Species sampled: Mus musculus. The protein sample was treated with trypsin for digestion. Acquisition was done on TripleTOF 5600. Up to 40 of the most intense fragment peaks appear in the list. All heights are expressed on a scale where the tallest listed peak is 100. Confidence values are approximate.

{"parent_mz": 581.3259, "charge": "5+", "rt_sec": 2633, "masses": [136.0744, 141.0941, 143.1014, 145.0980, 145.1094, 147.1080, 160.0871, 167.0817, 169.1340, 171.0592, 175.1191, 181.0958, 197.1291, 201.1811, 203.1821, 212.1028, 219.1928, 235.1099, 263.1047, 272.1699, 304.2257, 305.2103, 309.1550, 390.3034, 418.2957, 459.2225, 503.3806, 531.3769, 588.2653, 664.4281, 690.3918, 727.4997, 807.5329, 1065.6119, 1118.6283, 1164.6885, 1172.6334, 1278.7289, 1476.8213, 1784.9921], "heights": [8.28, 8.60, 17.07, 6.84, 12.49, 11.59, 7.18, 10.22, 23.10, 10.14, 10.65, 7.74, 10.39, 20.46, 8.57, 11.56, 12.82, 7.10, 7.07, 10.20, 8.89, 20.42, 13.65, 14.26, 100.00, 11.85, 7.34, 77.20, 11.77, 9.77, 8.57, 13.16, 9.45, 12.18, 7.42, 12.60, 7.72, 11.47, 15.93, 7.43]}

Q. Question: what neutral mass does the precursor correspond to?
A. Applying (m/z − 1.00728) × 5 yields 2901.593 Da.

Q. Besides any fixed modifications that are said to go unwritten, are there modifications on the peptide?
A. Yes, this peptide carries an iTRAQ 8-plex tag on the N-terminus and an iTRAQ 8-plex tag on K19.

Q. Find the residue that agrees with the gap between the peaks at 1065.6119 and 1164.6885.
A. Subtraction gives 99.0766, which matches the residue mass of valine (V) (99.0684).

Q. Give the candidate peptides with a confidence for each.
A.
- (itraq8)-ILPVFDEPPNPTNVEESLK(itraq8)R, 0.99

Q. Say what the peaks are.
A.
int. PV-CO	169.1340
y(1)	175.1191
int. PV	197.1291
int. PN	212.1028
tag ion	305.2103
int. PPN	309.1550
a(1)	390.3034
b(1)	418.2957
int. PVFD	459.2225
a(2)	503.3806
b(2)	531.3769
int. PVFDE	588.2653
y(9)^2	690.3918
b(4)	727.4997
y(4)	807.5329
y(6)	1065.6119
b(7)	1118.6283
y(7)	1164.6885
y(8)	1278.7289
y(10)	1476.8213
y(13)	1784.9921

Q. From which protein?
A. Tropomodulin-3 (Tmod3, Q9JHJ0), residues 173 to 192.

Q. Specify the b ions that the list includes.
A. b1, b2, b4 and b7.

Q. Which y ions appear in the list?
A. y1, y4, y6, y7, y8, y9, y10 and y13.